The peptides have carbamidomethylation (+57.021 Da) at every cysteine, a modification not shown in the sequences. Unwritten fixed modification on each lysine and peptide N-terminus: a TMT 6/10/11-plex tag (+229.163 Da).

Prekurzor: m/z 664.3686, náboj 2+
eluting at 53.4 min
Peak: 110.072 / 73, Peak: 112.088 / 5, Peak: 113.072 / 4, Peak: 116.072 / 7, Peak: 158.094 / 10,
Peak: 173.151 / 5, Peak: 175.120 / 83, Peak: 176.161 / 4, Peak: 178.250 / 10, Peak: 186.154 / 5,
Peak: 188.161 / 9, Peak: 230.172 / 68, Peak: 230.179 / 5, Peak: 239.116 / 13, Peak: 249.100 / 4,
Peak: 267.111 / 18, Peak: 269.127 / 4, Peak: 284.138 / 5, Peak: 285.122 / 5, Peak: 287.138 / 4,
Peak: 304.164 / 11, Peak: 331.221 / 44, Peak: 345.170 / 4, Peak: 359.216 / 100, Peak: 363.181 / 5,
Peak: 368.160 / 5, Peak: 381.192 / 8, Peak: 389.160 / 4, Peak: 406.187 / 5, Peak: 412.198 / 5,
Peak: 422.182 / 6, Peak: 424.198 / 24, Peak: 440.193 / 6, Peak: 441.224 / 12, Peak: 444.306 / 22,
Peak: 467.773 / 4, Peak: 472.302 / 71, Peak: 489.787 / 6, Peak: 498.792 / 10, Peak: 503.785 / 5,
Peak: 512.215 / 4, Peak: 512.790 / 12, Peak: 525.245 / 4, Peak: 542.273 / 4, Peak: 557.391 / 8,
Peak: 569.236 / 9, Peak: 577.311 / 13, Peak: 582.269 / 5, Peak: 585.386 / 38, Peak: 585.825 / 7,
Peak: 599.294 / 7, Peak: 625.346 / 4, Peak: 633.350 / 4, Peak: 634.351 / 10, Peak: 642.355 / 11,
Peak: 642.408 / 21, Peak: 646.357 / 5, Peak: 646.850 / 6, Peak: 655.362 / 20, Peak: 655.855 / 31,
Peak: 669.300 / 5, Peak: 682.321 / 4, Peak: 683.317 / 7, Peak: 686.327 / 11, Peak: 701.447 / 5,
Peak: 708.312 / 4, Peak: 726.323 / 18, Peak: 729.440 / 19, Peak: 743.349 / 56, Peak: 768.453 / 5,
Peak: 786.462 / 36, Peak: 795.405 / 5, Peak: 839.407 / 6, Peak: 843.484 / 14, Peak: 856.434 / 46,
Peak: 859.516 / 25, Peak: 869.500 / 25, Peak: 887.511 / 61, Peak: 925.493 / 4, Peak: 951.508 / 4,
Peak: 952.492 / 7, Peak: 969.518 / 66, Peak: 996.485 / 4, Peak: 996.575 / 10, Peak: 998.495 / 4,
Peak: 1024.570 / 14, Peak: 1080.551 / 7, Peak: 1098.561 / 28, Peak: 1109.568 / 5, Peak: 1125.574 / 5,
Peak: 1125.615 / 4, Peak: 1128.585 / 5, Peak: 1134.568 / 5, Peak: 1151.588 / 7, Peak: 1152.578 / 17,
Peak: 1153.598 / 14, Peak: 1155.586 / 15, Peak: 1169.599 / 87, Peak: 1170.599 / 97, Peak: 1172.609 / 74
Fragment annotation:
- Imm-H, 110.072
- Imm-R-17, 112.088
- y1-17, 158.094
- y1, 175.120
- tag ion, 230.172
- int. TH, 239.116
- int. HE-18, 249.100
- int. HE, 267.111
- y2-17, 287.138
- y2, 304.164
- a1, 331.221
- b1, 359.216
- int. THE, 368.160
- y3-17, 424.198
- y3, 441.224
- a2, 444.306
- b2, 472.302
- b8-18^2, 503.785
- b8^2, 512.790
- y4-17, 525.245
- y4, 542.273
- a3, 557.391
- b9^2, 577.311
- y5-17, 582.269
- b3, 585.386
- y5, 599.294
- b4, 642.408
- parent-18^2, 655.362
- parent-17^2, 655.855
- y6-17, 669.300
- y6, 686.327
- a5, 701.447
- y7-17, 726.323
- b5, 729.440
- y7, 743.349
- b6-18, 768.453
- b6, 786.462
- y8-17, 839.407
- y8, 856.434
- a7, 859.516
- b7-18, 869.500
- b7, 887.511
- y9-18, 951.508
- y9-17, 952.492
- y9, 969.518
- a8, 996.575
- b8, 1024.570
Proposed peptide: ELIGSGTHER
Chance of being right: 0.99
PTMs: only the fixed ones; Molecular formula: C53[13C]4H95N16[15N]O19; Calculated mass: 1326.7095 Da; Precursor error: +9.9 ppm; Matched intensity: 66%; Backbone bonds with an ion: 9 of 9; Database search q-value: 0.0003; Protein's organism: Desulfitobacterium hafniense; Residues whose order the peaks leave open: none

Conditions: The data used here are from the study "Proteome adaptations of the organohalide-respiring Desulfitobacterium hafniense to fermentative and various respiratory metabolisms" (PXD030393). The sample derives from Desulfitobacterium hafniense DCB-2. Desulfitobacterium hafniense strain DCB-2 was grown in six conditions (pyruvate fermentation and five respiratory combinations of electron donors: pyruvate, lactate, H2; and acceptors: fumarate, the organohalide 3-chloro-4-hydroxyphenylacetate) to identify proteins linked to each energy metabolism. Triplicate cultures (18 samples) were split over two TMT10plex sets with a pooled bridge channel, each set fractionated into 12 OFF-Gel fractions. Sample details: strain: DCB-2; material: cells; extract: OFF-Gel peptide fraction; fraction: 05. The protein sample was treated with trypsin for digestion. Instrument: Orbitrap Fusion Lumos; fragmentation: HCD.